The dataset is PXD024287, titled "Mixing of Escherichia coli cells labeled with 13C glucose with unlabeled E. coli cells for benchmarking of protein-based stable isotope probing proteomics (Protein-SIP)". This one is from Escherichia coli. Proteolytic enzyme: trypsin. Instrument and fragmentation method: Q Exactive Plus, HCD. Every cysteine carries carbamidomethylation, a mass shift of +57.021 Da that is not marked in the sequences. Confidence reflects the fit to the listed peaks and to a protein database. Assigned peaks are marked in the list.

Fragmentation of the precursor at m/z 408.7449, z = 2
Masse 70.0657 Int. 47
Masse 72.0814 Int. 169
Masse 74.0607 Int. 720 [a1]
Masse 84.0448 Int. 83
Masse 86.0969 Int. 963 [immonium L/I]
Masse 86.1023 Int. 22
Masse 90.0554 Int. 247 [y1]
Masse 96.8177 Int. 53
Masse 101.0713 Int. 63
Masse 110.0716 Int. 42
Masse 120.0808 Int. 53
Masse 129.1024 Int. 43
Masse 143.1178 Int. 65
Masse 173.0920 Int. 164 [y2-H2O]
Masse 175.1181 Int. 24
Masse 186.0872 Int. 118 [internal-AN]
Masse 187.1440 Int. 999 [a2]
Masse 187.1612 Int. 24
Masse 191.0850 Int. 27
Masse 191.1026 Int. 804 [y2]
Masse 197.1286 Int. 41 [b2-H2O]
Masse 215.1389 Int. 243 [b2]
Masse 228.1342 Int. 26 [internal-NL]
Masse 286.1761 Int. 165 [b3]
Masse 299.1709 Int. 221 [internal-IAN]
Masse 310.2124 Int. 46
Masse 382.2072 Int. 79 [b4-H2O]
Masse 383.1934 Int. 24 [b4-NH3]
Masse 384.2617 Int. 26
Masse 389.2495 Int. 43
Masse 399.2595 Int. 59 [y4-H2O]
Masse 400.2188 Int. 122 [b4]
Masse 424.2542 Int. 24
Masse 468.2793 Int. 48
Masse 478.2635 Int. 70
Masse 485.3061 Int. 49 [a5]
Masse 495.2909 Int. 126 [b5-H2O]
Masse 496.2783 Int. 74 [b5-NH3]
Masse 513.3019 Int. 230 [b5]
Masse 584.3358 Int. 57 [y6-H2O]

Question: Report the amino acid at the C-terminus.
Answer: That is alanine (A).

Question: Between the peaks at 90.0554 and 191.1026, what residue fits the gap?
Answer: A difference of 101.0472 is observed; it matches threonine (T), residue mass 101.0477.

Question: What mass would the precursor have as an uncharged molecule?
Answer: The neutral mass is 815.475 Da, from (m/z − 1.00728) × 2.

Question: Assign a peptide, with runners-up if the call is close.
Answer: TIANLLTA
Reliability: high

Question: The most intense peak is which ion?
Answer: The signal at m/z 187.1440 is annotated a2: the first 2 residues (TI), charge 1+, minus CO.